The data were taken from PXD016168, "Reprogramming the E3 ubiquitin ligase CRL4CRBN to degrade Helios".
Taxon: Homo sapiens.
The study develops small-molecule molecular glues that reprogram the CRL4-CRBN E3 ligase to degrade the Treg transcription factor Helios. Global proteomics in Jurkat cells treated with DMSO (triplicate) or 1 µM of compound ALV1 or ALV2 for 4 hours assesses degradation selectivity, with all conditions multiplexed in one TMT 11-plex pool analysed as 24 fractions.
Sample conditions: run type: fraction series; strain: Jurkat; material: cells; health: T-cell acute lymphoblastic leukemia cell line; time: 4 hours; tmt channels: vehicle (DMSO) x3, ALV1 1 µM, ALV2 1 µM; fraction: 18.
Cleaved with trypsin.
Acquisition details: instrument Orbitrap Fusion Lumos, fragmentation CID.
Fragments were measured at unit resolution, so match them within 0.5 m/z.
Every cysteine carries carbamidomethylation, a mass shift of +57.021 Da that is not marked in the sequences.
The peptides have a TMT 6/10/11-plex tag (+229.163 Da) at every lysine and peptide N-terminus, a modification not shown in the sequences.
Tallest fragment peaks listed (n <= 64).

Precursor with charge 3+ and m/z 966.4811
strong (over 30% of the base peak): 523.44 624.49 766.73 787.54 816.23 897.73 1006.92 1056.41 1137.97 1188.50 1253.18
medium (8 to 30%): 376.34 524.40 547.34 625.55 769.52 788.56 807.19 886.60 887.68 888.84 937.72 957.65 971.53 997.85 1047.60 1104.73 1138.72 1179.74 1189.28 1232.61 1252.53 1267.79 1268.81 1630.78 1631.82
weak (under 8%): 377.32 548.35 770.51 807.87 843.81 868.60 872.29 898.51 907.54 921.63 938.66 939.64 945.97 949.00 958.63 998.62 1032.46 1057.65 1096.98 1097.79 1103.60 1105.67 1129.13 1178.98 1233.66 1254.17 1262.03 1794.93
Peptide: STEPDGSEAEGNQVYFAVYTFK
Estimated confidence: high, 99%
Formula: C125[13C]8H195N27[15N]2O43 | Mass error: +1.5 ppm | Intensity explained: 76% | Bonds covered: 13 of 21 | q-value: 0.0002 | From protein: Dynamin-binding protein (DNMBP, Q6XZF7) | Taxon: Homo sapiens | Precursor neutral mass: 2896.421 Da | Stretches of unproven order: S1-E3, P4-E8, G11-Q13
Annotated peaks:
m/z 376.34: y1+
m/z 523.44: y2+
m/z 624.49: y3+
m/z 787.54: y4+
m/z 886.60: y5+
m/z 957.65: y6+
m/z 1104.73: y7+
m/z 1267.79: y8+
m/z 1794.93: y13+
m/z 547.34: b3+
m/z 1032.46: b8+
m/z 1103.60: b9+
m/z 1232.61: b10+
m/z 766.73: b13++
m/z 1630.78: b14+
m/z 816.23: b14++
m/z 897.73: b15++
m/z 1006.92: b17++
m/z 1056.41: b18++
m/z 1137.97: b19++
m/z 1188.50: b20++
m/z 769.52: y4-H2O+
m/z 868.60: y5-H2O+
m/z 939.64: y6-H2O+
m/z 807.19: b14-H2O++
m/z 997.85: y15++ or b17-H2O++
m/z 377.32: y1+ isotope
m/z 524.40: y2+ isotope
m/z 548.35: b3+ isotope
m/z 625.55: y3+ isotope
m/z 788.56: y4+ isotope
m/z 887.68: y5+ isotope
m/z 958.63: y6+ isotope
m/z 1105.67: y7+ isotope
m/z 1233.66: b10+ isotope
m/z 1268.81: y8+ isotope
m/z 1631.82: b14+ isotope